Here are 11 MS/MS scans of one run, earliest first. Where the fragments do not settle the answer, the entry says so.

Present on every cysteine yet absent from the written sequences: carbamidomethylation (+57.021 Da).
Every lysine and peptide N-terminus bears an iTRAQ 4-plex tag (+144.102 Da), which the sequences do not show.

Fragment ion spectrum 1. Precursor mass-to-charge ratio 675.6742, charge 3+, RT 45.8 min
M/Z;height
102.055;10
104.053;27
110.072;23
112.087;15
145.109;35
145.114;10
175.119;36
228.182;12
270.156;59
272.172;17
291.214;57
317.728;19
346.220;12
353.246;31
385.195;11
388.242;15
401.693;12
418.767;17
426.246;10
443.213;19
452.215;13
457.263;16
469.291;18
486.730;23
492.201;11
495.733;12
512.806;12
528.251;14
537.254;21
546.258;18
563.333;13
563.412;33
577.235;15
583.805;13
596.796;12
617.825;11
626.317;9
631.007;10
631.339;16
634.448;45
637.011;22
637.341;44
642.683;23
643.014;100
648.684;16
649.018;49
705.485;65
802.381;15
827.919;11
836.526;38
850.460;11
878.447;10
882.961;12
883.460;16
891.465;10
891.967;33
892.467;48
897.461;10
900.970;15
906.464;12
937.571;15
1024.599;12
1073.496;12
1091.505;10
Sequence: SRS(ph)ESETSTMAAKK, 70%; alternatively SRSES(ph)ETSTMAAKK, 15%; alternatively S(ph)RSESETSTMAAKK, 10%
Protein match: Protein ARK2N (Ark2n, Q8BH50)
Residues: 143-156
Ion assignments under the best match: 643.014: prec-H3PO4(3+), 705.485: y4, 291.214: y1, 634.448: y3, 836.526: y5, 145.109: cleaved tag, 563.412: y2, 353.246: y4(2+), 104.053: imm(M), 317.728: y3(2+), 469.291: y6(2+), 546.258: b9-H3PO4(2+), 418.767: y5(2+), 457.263: b3-H3PO4, 112.087: imm(R-NH3), 388.242: b2, 937.571: y6, 802.381: b6-H3PO4, 563.333: y8(2+), 452.215: b7-H3PO4(2+), 1024.599: y7, 512.806: y7(2+), 401.693: b6-H3PO4(2+), 495.733: b8-H3PO4(2+), 492.201: b7-H2O(2+), 102.055: imm(E), 1091.505: b9-H3PO4

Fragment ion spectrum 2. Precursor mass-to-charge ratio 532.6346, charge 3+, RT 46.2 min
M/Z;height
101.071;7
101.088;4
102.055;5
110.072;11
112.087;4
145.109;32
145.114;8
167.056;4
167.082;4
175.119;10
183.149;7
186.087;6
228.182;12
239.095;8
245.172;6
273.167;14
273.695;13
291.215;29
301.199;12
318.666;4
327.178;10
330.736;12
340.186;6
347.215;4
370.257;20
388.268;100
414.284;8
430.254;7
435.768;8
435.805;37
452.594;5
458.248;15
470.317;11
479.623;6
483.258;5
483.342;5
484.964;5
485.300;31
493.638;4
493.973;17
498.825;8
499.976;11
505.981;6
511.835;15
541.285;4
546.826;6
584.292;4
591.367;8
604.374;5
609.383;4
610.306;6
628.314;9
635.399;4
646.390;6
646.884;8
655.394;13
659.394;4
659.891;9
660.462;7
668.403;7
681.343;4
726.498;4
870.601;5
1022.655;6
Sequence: QGQTS(ph)PIKPK, 95%
Formula: C59[13C]9H119N17[15N]3O21P
Protein match: Protein TANC2 (Tanc2, A2A690)
Residues: 1977-1986
Order taken from the database: G2-Q3, T4-S5, P6-I7
Ion assignments: 388.268: y2, 435.805: y5(2+), 145.109: cleaved tag, 291.215: y1, 370.257: y2-H2O, 458.248: b3, 273.167: b1, 330.736: y3(2+), 499.976: prec-H3PO4(3+), 470.317: y6-H3PO4(2+), 628.314: b5-H3PO4, 101.071: imm(Q), 660.462: y3, 430.254: a3, 245.172: a1, 870.601: y5, 483.342: int(PIK), 541.285: b4-H2O

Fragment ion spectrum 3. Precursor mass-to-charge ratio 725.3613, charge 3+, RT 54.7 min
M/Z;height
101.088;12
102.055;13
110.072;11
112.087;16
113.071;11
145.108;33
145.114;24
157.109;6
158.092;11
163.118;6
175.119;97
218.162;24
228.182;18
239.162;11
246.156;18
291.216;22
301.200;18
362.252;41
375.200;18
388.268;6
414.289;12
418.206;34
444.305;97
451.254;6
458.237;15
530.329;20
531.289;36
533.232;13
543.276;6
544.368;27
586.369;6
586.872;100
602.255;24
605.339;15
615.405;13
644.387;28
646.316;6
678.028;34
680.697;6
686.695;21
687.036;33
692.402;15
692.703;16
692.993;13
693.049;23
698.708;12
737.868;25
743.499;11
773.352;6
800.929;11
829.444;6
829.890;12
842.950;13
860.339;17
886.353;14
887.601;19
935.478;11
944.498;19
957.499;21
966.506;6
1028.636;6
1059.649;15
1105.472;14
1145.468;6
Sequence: TETS(ph)EDDLGDKAPKR, 70%; alternatively TET(ph)SEDDLGDKAPKR, 25%
Protein match: Receptor expression-enhancing protein 2 (Reep2, Q8VCD6)
Residues: 207-221
Ion assignments under the best match: 586.872: y8(2+), 175.119: y1, 444.305: y5(2+), 145.108: cleaved tag, 644.387: y9(2+), 544.368: y3, 218.162: a1, 530.329: y7(2+), 887.601: y5, 246.156: b1, 375.200: b2, 112.087: imm(R-NH3), 692.703: prec-H3PO4(3+), 458.237: b3-H2O, 1059.649: y7, 615.405: y4, 102.055: imm(E), 800.929: y12-H3PO4(2+), 158.092: y1-NH3, 157.109: y1-H2O

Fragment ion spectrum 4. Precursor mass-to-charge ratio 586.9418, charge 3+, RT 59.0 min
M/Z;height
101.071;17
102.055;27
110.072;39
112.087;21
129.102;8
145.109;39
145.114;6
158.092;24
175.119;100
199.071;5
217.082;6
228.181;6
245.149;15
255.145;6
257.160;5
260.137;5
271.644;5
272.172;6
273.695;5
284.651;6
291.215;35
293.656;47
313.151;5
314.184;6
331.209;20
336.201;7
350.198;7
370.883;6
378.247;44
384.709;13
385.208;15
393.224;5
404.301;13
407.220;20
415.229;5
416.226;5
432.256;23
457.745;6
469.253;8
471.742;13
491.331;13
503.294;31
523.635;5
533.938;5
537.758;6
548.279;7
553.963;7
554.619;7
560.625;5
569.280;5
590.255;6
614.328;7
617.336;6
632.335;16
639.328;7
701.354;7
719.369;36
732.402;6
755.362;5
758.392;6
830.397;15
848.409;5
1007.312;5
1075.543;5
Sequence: DRTS(ph)LNESEATGVR, 85%; alternatively DRT(ph)SLNESEATGVR, 15%
Formula: C64[13C]3H116N22[15N]O30P
Protein match: StAR-related lipid transfer protein 13 (Stard13, Q923Q2)
Residues: 554-567
Order taken from the database: R2-S4, L5-N6, G12-V13
Ion assignments under the best match: 175.119: y1, 293.656: b4-H3PO4(2+), 145.109: cleaved tag, 719.369: y7, 503.294: y5, 102.055: imm(E), 158.092: y1-NH3, 432.256: y4, 112.087: imm(R-NH3), 331.209: y3, 407.220: b6-H3PO4(2+), 632.335: y6, 830.397: y8-H2O, 471.742: b7-H3PO4(2+), 350.198: b5-H3PO4(2+), 701.354: y7-H2O, 614.328: y6-H2O, 314.184: y3-NH3, 217.082: int(ES), 415.229: y4-NH3, 848.409: y8, 257.160: y2-NH3, 199.071: int(ES-H2O), 1075.543: y10, 260.137: b1

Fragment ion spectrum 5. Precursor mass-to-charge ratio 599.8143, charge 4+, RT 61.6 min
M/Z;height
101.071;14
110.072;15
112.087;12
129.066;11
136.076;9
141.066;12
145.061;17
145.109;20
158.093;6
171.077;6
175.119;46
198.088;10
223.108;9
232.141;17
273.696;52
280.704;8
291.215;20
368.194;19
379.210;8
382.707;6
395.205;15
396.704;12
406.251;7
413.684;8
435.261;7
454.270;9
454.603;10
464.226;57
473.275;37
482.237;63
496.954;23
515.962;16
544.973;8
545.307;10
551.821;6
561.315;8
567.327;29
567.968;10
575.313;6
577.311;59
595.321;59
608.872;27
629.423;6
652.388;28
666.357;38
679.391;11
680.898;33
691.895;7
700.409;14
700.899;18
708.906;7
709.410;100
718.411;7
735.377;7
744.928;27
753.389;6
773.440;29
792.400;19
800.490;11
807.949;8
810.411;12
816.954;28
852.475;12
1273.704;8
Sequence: SYSLASGAGGSGSKGNS(ph)LKR, 95%
Formula: C89[13C]9H167N29[15N]3O35P
Protein match: Ras-related protein Rab-40C (Rab40c, Q8VHQ4)
Residues: 240-259
Order taken from the database: A8-S17, L18-K19
Ion assignments: 709.410: y12-H3PO4(2+), 482.237: b3, 595.321: b4, 577.311: b4-H2O, 464.226: b3-H2O, 175.119: y1, 666.357: b5, 680.898: y11-H3PO4(2+), 773.440: y14-H3PO4(2+), 567.327: a4, 652.388: y10-H3PO4(2+), 816.954: y15-H3PO4(2+), 744.928: y13-H3PO4(2+), 608.872: y9-H3PO4(2+), 145.109: cleaved tag, 792.400: b7-H2O, 232.141: b1, 145.061: int(SG), 395.205: b2, 101.071: int(GA-CO), 112.087: imm(R-NH3), 852.475: y16-H3PO4(2+), 810.411: b7, 800.490: y6-H3PO4, 129.066: int(GA), 136.076: imm(Y), 280.704: y3(2+), 735.377: b6-H2O, 753.389: b6, 629.423: y4-H3PO4, 158.093: y1-NH3, 575.313: prec-H3PO4(4+)

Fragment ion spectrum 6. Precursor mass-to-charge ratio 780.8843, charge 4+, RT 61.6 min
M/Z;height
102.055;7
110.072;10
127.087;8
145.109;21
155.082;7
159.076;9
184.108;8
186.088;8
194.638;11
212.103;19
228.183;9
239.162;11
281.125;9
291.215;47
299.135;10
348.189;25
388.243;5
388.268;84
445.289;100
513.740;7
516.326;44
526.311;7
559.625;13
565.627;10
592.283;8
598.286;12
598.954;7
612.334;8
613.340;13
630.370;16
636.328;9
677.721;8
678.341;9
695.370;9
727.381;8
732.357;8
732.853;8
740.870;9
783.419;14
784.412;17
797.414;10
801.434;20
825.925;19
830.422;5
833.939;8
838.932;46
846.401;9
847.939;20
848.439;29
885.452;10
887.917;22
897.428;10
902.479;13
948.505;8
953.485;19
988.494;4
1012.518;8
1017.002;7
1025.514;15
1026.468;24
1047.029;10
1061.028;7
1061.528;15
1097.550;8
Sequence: SRSHT(ph)SEDARLNITPNSGATGNNAGPK, 90%; alternatively SRS(ph)HTSEDARLNITPNSGATGNNAGPK, 5%
Formula: C118[13C]6H207N42[15N]2O48P
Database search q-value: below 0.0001
Protein match: Protein NDRG1 (Ndrg1, Q62433)
Residues: 362-388
Order taken from the database: S1-R2, S3-H4, T5-I13, P15-A19, G21-N22
Ion assignments under the best match: 445.289: y3, 388.268: y2, 291.215: y1, 516.326: y4, 848.439: b14-H3PO4(2+) isotope, 348.189: b5-H3PO4(2+), 1026.468: b8-H3PO4, 887.917: b14-H2O(2+), 145.109: cleaved tag, 847.939: b14-H3PO4(2+), 801.434: y7, 212.103: int(PN), 953.485: b16-H3PO4(2+), 784.412: y7-NH3, 630.370: y5, 1025.514: b18-H3PO4(2+), 1061.528: b19-H3PO4(2+) isotope, 613.340: y5-NH3, 902.479: y8, 598.286: b14(3+), 194.638: y2(2+), 797.414: b13-H3PO4(2+), 110.072: imm(H), 299.135: int(PNS), 740.870: b12-H3PO4(2+), 281.125: int(PNS-H2O), 695.370: b5-H3PO4, 846.401: b13(2+), 159.076: int(TG), 727.381: y6-NH3, 127.087: int(GP-CO), 612.334: b4, 184.108: int(PN-CO), 186.088: int(NA), 1061.028: b19-H3PO4(2+), 155.082: int(GP), 513.740: b8-H3PO4(2+), 102.055: imm(E), 388.243: b2

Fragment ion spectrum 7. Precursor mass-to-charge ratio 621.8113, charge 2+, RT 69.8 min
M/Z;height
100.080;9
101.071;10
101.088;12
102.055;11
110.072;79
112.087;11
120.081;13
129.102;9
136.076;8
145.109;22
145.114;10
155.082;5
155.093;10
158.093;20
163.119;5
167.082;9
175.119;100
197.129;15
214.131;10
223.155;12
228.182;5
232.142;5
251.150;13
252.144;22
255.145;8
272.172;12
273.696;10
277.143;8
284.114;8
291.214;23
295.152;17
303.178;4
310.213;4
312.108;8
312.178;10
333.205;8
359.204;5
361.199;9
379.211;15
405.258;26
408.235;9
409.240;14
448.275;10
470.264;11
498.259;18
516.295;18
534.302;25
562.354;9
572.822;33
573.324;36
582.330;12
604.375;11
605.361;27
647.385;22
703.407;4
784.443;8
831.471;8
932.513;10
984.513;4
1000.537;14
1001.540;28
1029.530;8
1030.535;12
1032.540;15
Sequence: S(ph)FHIENK, 99%
Formula: C47[13C]6H84N13[15N]2O17P
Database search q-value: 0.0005
Protein match: Kinesin-like protein KIF16B (Kif16b, B1AVY7)
Residues: 662-668
Order taken from the database: none
Ion assignments: 110.072: imm(H), 573.324: prec-H3PO4(2+) isotope, 572.822: prec-H3PO4(2+), 405.258: y2, 534.302: y3, 291.214: y1, 647.385: y4, 145.109: cleaved tag, 516.295: y3-H2O, 498.259: b3-H3PO4, 120.081: imm(F), 102.055: imm(E), 361.199: b2-H3PO4, 784.443: y5, 312.108: b1, 284.114: a1

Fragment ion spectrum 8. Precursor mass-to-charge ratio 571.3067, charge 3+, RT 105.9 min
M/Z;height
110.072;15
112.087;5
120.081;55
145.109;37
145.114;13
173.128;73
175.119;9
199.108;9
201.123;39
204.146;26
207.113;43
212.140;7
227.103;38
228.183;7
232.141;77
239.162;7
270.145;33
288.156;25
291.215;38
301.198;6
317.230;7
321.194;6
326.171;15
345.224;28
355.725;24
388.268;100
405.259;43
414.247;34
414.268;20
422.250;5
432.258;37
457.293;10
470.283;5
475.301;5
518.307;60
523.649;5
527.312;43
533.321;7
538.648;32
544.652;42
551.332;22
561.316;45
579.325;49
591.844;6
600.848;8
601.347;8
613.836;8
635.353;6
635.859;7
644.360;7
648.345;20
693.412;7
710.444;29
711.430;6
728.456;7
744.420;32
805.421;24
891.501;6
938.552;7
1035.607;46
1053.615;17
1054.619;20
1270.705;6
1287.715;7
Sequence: SISFPEVPRS(ph)PK, 99%
Formula: C69[13C]6H123N18[15N]2O23P
Protein match: Supervillin (Svil, Q8K4L3)
Residues: 218-229
Order taken from the database: P5-E6, V7-S10
Ion assignments: 388.268: y2, 232.141: b1, 173.128: int(IS-CO), 518.307: y8-H3PO4(2+), 120.081: imm(F), 579.325: b4, 1035.607: y8-H3PO4, 561.316: b4-H2O, 405.259: y6-H3PO4(2+), 201.123: int(IS), 227.103: int(PE), 291.215: y1, 145.109: cleaved tag, 432.258: b3, 414.247: b3-H2O, 538.648: prec-H3PO4(3+), 710.444: y5-H3PO4, 345.224: b2, 204.146: a1, 805.421: b6, 355.725: y5-H3PO4(2+), 551.332: a4, 326.171: int(PEV), 457.293: y3-H3PO4, 199.108: int(PE-CO), 613.836: b10-H3PO4(2+), 938.552: y7-H3PO4, 317.230: a2, 635.859: y10-H3PO4(2+) isotope, 591.844: y9-H3PO4(2+), 635.353: y10-H3PO4(2+), 112.087: imm(R-NH3)

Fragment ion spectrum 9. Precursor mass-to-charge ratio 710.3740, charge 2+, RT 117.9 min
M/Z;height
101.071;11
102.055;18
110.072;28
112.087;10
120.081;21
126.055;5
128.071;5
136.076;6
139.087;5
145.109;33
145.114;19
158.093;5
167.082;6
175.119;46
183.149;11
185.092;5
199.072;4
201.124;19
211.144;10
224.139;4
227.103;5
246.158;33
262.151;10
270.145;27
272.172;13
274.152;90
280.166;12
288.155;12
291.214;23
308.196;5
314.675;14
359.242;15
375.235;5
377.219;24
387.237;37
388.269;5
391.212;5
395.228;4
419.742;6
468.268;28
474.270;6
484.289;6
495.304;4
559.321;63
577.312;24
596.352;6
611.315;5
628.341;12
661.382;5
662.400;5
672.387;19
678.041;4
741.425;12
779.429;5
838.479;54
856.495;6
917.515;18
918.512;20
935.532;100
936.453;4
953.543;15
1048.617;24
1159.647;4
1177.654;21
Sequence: ELPPLS(ph)PSLSR, 99%
Formula: C57[13C]3H103N15[15N]O21P
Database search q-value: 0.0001
Protein match: Pleckstrin homology-like domain family B member 1 (Phldb1, Q6PDH0)
Residues: 458-468
Order taken from the database: P4-S6, P7-S8
Ion assignments: 935.532: y9-H3PO4, 274.152: b1, 559.321: y5, 838.479: y8-H3PO4, 175.119: y1, 387.237: b2, 145.109: cleaved tag, 246.158: a1, 468.268: y9-H3PO4(2+), 270.145: int(SLS-H2O), 1048.617: y10-H3PO4, 201.124: int(SL), 102.055: imm(E), 359.242: a2, 314.675: y6-H3PO4(2+), 628.341: y6-H3PO4, 288.155: int(SLS), 280.166: y5(2+), 741.425: y7-H3PO4, 183.149: int(LP-CO), 211.144: int(LP), 112.087: imm(R-NH3), 262.151: y2, 167.082: int(PS-H2O), 419.742: y8-H3PO4(2+), 484.289: b3, 158.093: y1-NH3, 185.092: int(PS), 375.235: y3, 661.382: prec-H3PO4(2+), 308.196: int(LPP), 936.453: y8

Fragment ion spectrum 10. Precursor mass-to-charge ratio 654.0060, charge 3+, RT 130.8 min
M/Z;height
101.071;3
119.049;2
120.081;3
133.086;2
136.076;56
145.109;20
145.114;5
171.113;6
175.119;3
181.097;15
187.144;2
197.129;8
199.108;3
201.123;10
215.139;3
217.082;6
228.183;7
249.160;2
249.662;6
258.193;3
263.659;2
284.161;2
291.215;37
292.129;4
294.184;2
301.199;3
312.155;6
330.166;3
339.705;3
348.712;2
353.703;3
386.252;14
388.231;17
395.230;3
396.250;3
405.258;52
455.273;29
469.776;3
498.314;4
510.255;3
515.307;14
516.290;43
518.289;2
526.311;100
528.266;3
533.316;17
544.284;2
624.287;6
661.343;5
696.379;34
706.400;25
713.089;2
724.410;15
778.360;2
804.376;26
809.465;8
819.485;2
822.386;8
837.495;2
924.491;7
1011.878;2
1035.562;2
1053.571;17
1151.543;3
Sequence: LQS(ph)APTLTDIYQNK, 99%
Formula: C78[13C]6H139N20[15N]2O29P
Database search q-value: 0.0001
Protein match: Serine/threonine-protein kinase ULK2 (Ulk2, Q9QY01)
Residues: 526-539
Order taken from the database: S3-A4, P5-T6, L7-T8
Ion assignments: 526.311: b4-H3PO4, 136.076: imm(Y), 405.258: y2, 516.290: y3-NH3, 291.215: y1, 696.379: y4, 455.273: b3-H3PO4, 804.376: b6-H2O, 145.109: cleaved tag, 1053.571: b9-H3PO4, 388.231: y2-NH3, 533.316: y3, 181.097: int(PT-H2O), 724.410: b6-H3PO4, 515.307: y3-H2O, 386.252: b2, 197.129: int(TL-H2O), 809.465: y5, 822.386: b6, 924.491: y6, 217.082: int(TD), 624.287: b4, 171.113: int(PT-CO), 312.155: int(LTD-H2O), 292.129: int(YQ), 330.166: int(LTD), 199.108: int(PT), 258.193: b1, 101.071: imm(Q), 528.266: int(PTLTD), 1151.543: b9, 215.139: int(TL), 187.144: int(TL-CO), 837.495: b7-H3PO4

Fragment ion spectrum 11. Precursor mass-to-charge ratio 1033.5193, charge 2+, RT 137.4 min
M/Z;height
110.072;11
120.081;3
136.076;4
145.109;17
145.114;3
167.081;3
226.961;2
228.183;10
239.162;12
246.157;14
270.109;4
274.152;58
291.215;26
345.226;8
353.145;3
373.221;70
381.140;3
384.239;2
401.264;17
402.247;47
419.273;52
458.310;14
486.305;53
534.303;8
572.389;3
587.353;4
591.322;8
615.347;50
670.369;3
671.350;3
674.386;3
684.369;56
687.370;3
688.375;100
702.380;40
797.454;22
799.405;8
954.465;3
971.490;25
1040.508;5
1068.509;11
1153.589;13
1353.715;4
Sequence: EVLESILS(ph)PGEPGDQK, 99%
Formula: C81[13C]6H145N20[15N]2O33P
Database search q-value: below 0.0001
Protein match: Phostensin (Ppp1r18, Q8BQ30)
Residues: 217-232
Order taken from the database: I6-S8, P9-E11
Ion assignments: 688.375: y5, 373.221: b2, 274.152: b1, 684.369: b5-H2O, 486.305: b3, 419.273: y2, 615.347: b4, 402.247: y2-NH3, 702.380: b5, 291.215: y1, 971.490: y8, 797.454: b6-H2O, 401.264: y2-H2O, 145.109: cleaved tag, 246.157: a1, 458.310: a3, 1153.589: y10-H3PO4, 345.226: a2, 799.405: y6-H2O, 591.322: y4, 534.303: y3, 1040.508: y9-H3PO4, 1353.715: y12-H3PO4, 587.353: a4, 270.109: int(PGD), 674.386: a5, 671.350: y5-NH3, 670.369: y5-H2O, 954.465: y8-NH3

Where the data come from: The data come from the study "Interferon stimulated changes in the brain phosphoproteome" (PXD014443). The sample was sourced from Mus musculus. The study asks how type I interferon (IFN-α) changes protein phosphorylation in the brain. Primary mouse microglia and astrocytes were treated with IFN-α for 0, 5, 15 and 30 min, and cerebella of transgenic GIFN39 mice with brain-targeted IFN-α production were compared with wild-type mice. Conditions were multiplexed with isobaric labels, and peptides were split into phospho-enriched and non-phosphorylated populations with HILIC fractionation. Conditions of this sample: material: primary astrocytes; extract: singly phosphorylated peptides; fraction: 2. The proteins had been digested by trypsin. Run on Q Exactive.